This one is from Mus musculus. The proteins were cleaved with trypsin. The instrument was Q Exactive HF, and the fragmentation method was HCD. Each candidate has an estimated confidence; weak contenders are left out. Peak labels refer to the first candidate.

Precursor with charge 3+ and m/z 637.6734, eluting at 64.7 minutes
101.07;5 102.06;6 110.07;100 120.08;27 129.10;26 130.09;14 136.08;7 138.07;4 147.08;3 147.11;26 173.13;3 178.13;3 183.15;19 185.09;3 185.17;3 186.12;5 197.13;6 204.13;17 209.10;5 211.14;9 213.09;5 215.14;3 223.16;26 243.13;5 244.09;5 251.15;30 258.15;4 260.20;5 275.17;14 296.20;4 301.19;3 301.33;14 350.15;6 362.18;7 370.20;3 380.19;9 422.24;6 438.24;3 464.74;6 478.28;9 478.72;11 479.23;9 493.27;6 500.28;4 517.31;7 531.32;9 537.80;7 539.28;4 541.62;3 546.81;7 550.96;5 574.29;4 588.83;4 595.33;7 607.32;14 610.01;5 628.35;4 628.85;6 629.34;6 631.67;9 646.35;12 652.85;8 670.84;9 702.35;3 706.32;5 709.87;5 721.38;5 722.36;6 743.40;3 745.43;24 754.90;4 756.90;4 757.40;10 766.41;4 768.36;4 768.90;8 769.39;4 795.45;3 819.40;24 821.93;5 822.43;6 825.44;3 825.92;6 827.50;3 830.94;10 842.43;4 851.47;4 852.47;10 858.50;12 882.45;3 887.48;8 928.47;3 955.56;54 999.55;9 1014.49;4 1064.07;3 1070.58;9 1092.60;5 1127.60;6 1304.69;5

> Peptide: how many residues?
Its length is 16 residues.

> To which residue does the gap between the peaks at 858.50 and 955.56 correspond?
The two peaks differ by 97.06; this matches proline (P), residue mass 97.05.

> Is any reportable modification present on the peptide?
No, there is none to report.

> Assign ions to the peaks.
y(1)+ 147.08
y(4)+ 517.31
y(5)+ 646.35
y(6)+ 745.43
y(7)+ 858.50
y(8)+ 955.56
y(8)++ 478.28
y(9)+ 1092.60
y(9)++ 546.81
y(11)+ 1304.69
y(11)++ 652.85
y(12)++ 709.87
y(13)++ 766.41
y(14)++ 830.94
y(15)++ 887.48
b(2)+ 251.15
b(3)+ 380.19
b(4)+ 493.27
b(5)+ 607.32
b(7)+ 819.40
y(4)-NH3+ 500.28
y(5)-H2O+ 628.35
y(9)-H2O++ 537.80
y(10)-H2O++ 595.33
y(14)-H2O++ 821.93
b(3)-H2O+ 362.18
a(2)+ 223.16
precursor-H2O+++ 631.67
internal-PI-CO 183.15
internal-PD-CO 185.09
internal-TL-H2O 197.13
internal-PI 211.14
internal-PD 213.09
internal-TL 215.14
internal-LE 243.13
internal-PDH 350.15
imm Q 101.07
imm E 102.06
imm H 110.07
y(14)-H2O++ isotope 822.43

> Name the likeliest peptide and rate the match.
HLEINPDHPIVETLRQ (prob. 0.99)

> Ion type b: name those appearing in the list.
b2, b3, b4, b5 and b7.

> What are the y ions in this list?
y1, y4, y5, y6, y7, y8, y9, y11, y12, y13, y14 and y15.